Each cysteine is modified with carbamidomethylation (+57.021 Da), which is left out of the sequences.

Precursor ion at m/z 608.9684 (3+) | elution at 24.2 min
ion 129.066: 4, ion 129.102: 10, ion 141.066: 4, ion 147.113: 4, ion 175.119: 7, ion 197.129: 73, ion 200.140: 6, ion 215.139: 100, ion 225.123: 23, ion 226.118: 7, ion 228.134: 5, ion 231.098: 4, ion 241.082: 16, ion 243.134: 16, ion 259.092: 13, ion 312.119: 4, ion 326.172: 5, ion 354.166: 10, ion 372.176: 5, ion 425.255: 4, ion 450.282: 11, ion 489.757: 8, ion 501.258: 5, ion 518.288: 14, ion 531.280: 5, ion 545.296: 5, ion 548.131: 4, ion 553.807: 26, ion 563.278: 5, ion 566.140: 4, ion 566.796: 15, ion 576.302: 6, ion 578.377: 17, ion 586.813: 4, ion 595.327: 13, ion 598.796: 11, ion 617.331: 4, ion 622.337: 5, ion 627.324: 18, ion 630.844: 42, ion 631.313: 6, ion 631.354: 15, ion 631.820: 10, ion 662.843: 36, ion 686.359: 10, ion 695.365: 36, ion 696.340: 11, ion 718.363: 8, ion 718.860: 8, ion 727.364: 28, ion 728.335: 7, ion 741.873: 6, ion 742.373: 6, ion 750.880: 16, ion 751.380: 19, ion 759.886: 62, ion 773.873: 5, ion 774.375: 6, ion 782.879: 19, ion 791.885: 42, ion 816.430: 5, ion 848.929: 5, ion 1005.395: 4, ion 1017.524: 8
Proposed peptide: ELEEAM(+15.99)AGERDKFRK (almost certain, 99%)
Modified residues: oxidation on M6
Elemental formula: C76H125N23O27S
Calculated mass: 1823.8836 Da
Share of listed intensity explained: 64%
Bond coverage: 10 of 14
Organism: Homo sapiens
Precursor neutral mass: 1823.883 Da
Residues the ladder does not order: E1-L2, G8-E9, R10-D11, F13-R14
Ion assignments: 129.066 -> internal AG, 129.102 -> y_1-H2O, 147.113 -> y_1, 215.139 -> a_2, 225.123 -> b_2-H2O, 231.098 -> internal EE-CO, 241.082 -> internal EE-H2O, 243.134 -> b_2, 259.092 -> internal EE, 354.166 -> b_3-H2O, 372.176 -> b_3, 425.255 -> y_6²⁺, 450.282 -> y_3, 518.288 -> y_8²⁺, 545.296 -> y_9-NH3²⁺, 553.807 -> y_9²⁺, 578.377 -> y_4, 595.327 -> y_10-CH4SO²⁺, 627.324 -> y_10²⁺, 630.844 -> y_11-CH4SO²⁺, 662.843 -> y_11²⁺, 695.365 -> y_12-CH4SO²⁺, 718.363 -> y_12-H2O²⁺, 718.860 -> y_12-H2O²⁺+i, 727.364 -> y_12²⁺, 759.886 -> y_13-CH4SO²⁺, 782.879 -> y_13-H2O²⁺, 791.885 -> y_13²⁺

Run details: Sampled organism(s): Homo sapiens. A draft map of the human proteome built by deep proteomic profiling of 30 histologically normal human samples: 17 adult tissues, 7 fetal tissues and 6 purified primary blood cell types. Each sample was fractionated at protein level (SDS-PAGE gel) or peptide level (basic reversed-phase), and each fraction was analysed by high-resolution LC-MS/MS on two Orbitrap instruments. Proteins were proteolysed with trypsin. Frag. method: HCD.